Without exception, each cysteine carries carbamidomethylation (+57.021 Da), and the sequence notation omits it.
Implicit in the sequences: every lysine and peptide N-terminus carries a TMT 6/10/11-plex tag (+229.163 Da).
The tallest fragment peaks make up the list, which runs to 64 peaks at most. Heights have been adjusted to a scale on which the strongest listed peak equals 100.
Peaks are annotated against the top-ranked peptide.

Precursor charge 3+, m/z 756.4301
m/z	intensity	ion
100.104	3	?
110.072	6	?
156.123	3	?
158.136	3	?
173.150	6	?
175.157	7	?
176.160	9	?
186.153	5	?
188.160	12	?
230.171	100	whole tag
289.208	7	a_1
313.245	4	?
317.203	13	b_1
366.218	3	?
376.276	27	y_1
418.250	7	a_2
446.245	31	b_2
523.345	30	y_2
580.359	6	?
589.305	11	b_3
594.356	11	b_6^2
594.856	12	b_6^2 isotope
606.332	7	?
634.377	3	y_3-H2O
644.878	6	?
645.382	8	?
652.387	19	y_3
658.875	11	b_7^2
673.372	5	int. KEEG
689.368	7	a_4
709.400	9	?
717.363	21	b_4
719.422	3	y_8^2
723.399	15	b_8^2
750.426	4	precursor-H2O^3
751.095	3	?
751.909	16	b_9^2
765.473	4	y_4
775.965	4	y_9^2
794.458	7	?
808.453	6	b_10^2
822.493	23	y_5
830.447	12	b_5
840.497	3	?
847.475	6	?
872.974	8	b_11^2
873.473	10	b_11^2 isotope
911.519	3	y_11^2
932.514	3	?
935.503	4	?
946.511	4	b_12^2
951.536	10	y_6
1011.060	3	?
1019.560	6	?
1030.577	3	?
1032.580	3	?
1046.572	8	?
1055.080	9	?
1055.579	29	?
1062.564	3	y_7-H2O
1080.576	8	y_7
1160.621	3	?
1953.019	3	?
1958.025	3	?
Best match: SEE[Methyl]QLKEEGIEFK
Match probability: 0.90
Modifications: methylation on E3 | Formula: C93[13C]12H170N19[15N]3O32 | Calculated mass: 2266.2665 Da | Error: +0.9 ppm | Intensity explained: 70% | Backbone bonds with an ion: 12 of 12 | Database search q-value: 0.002 | Organism: Mus musculus | Precursor neutral mass: 2266.268 Da | Stretches of unproven order: none

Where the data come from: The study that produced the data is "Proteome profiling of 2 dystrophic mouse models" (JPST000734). Sampled organism(s): Mus musculus. The sample: strain: C57BL/6 background; material: tibialis anterior muscle; health: mixed: healthy and Duchenne muscular dystrophy models; time: 16 weeks of age; multiplexed genotypes: wild type, mdx, mdx52 (3 mice each); fraction: IEF fraction 51. Protease for the digest: trypsin. Note that the data were acquired on Q Exactive with HCD fragmentation.